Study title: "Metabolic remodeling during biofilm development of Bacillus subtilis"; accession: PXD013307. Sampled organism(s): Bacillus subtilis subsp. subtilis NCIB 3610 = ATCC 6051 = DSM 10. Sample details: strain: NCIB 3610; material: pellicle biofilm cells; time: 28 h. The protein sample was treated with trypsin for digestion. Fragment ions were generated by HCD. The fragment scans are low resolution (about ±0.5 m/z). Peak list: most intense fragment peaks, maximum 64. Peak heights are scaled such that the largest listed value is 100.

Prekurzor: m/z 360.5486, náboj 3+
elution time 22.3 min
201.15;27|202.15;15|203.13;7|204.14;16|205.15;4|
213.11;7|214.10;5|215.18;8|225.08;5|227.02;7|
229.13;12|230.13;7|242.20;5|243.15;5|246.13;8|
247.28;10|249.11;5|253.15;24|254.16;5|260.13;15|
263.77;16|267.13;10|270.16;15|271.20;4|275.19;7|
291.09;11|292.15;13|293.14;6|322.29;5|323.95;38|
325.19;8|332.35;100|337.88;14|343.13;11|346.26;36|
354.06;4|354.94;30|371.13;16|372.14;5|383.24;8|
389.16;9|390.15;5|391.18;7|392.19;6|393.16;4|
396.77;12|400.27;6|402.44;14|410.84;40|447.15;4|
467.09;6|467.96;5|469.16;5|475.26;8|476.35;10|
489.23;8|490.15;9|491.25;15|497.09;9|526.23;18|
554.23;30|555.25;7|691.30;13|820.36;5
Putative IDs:
* LRINGHELK	0.99
Elemental formula: C47H82N16O13
Theoretical neutral mass: 1078.6247 Da
Mass error: -0.7 ppm
Matched intensity: 35%
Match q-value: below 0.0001
Protein: Spore germination protein GerM (gerM, P39072)
Residues: 183-191
Protein's organism: Bacillus subtilis
Neutral mass: 1078.624 Da
Peak annotations: 243.15: y(2)-NH3; 249.11: b(4)++; 253.15: b(2)-NH3; 260.13: y(2); 263.77: y(4)++; 270.16: b(2); 292.15: y(5)++; 346.26: b(6)++; 371.13: y(3)-H2O; 383.24: b(3); 389.16: y(3); 396.77: y(7)-H2O++; 410.84: b(7)++; 526.23: y(4); 554.23: b(5); 555.25: b(5) M+1; 691.30: b(6); 820.36: b(7)